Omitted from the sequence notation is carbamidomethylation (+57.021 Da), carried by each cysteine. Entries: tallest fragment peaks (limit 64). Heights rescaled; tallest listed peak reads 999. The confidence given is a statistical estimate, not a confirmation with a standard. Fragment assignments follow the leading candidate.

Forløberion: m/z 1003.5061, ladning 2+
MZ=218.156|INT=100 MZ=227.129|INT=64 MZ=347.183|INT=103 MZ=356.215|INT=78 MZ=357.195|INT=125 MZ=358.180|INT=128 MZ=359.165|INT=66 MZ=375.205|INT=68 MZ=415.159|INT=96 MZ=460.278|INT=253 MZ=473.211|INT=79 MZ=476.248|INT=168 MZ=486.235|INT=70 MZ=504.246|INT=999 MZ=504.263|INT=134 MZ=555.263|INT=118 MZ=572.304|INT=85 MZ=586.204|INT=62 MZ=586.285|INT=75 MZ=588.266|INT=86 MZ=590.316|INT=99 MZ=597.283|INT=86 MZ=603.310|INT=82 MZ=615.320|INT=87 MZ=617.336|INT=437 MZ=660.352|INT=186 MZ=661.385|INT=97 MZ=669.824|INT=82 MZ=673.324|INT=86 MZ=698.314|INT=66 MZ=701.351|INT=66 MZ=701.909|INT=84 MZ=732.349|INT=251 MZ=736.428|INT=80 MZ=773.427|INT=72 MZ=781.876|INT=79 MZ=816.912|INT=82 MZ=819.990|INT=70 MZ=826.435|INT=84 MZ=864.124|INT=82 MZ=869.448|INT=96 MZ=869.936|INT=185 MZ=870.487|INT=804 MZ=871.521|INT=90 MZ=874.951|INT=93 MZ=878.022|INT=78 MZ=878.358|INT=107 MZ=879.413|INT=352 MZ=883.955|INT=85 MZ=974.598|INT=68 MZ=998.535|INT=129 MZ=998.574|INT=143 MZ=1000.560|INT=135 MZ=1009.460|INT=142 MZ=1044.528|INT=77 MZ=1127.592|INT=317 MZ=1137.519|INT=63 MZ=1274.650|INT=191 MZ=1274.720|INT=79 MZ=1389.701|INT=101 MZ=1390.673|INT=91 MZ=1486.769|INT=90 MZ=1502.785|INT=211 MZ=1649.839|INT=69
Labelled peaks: 460.278 [y4]; 660.352 [y6 +AE]; 773.427 [y7 +I]; 870.487 [y8 +P]; 998.535 [y9 +Q]; 1127.592 [y10 +E]; 1274.650 [y11 +F]; 1389.701 [y12 +D]; 1502.785 [y13 +L]; 1649.839 [y14 +F]; 504.246 [b4]; 617.336 [b5 +L]; 732.349 [b6 +D]; 879.413 [b7 +F]; 572.304 [y5-NH3]; 816.912 [y14-NH3 2+]; 486.235 [b4-H2O]; 476.248 [a4]
Peptide candidates:
1) (ac)-SLNFLDFEQPIAELEAK, secure
Modified residues: acetylation on the N-terminus
Calculated monoisotopic mass: 2005.0044 Da
Error: -3.4 ppm
Share of listed intensity explained: 53%
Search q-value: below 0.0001
Neutral mass: 2004.998 Da

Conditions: The study covers Saccharomyces cerevisiae and Escherichia coli str. K-12 substr. W3110. Sample details: extract: newly synthesised protein eluate (amino acid-blocked streptavidin beads). enzyme=trypsin. Spectrometer: Bruker Daltonics timsTOF series.